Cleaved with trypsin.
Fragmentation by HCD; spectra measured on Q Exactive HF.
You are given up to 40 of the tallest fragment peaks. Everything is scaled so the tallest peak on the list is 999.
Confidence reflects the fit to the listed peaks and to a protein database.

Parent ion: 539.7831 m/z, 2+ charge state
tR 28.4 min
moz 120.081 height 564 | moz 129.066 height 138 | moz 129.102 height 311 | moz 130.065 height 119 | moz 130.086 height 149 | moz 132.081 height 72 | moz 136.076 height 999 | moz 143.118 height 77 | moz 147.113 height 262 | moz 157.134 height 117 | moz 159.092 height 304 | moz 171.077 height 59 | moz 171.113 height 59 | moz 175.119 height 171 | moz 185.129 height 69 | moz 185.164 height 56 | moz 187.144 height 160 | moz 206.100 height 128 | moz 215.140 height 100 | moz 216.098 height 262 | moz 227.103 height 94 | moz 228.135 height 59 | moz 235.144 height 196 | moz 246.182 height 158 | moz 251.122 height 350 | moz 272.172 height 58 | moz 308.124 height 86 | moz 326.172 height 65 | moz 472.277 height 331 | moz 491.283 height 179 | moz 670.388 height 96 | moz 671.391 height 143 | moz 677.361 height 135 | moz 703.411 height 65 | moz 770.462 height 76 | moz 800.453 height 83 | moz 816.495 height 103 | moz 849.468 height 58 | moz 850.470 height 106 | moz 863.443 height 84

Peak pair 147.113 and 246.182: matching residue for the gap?
The peaks are 99.069 apart, matching valine (V) with residue mass 99.068.

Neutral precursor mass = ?
1077.552 Da, the result of (m/z minus 1.00728) times 2.

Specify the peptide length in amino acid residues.
9 residues long.

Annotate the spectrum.
y1 = 147.11; y2 = 246.18; y4 = 472.28; y7 = 800.45; y1-18 = 129.10; y1-17 = 130.09; a2 = 251.12; int. PEV = 326.17; immonium F = 120.08

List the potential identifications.
1. MFTNIPEVK	secure

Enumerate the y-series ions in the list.
y1, y2, y4 and y7.

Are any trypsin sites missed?
Missed sites: 0.

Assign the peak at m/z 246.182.
m/z: 246.182 | Ion: y2 | Description: the last 2 residues (VK), charge 1+